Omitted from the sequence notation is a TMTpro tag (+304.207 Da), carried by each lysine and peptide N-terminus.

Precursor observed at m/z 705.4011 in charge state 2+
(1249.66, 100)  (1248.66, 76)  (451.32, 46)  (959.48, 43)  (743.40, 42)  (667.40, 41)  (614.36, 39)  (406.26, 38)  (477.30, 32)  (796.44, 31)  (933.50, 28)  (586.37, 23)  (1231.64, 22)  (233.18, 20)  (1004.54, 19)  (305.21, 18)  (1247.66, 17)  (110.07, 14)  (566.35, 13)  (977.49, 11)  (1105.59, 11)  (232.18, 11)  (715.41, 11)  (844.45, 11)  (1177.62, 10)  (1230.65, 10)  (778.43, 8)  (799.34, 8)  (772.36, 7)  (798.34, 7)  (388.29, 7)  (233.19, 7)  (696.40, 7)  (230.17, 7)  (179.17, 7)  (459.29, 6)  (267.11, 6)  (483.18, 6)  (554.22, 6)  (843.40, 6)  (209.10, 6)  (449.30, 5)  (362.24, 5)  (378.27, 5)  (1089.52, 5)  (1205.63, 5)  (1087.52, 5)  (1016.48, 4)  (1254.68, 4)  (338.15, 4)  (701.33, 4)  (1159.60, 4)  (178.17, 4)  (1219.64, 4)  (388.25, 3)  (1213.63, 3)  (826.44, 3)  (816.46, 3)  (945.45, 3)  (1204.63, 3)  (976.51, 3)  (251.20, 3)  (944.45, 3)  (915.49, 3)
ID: TAHETDK
Reliability: 99%
Monoisotopic mass: 1408.7807 Da
Precursor error: +4.9 ppm
Intensity explained: 55%
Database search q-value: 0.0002
Organism: Mus musculus
Precursor neutral mass: 1408.788 Da
Order not fixed by the main ion series: none
Labelled peaks: 110.07 (immonium H), 209.10 (int AH), 267.11 (int HE), 305.21 (whole tag), 338.15 (int AHE), 378.27 (a1), 406.26 (b1), 449.30 (a2), 451.32 (y1), 459.29 (b2-H2O), 477.30 (b2), 483.18 (int HETD), 566.35 (y2), 586.37 (a3), 614.36 (b3), 667.40 (y3), 696.40 (prec-H2O 2+), 715.41 (a4), 743.40 (b4), 778.43 (y4-H2O), 796.44 (y4), 816.46 (a5), 826.44 (b5-H2O), 844.45 (b5), 915.49 (y5-H2O), 933.50 (y5), 959.48 (b6), 1004.54 (y6)

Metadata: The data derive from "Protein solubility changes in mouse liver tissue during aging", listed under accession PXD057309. The biological source of the sample is Mus musculus. The sample: run type: fraction series; material: liver; fraction: 22. Digest: trypsin. The fragmentation method was HCD, and the measurements were made on Orbitrap Exploris 480.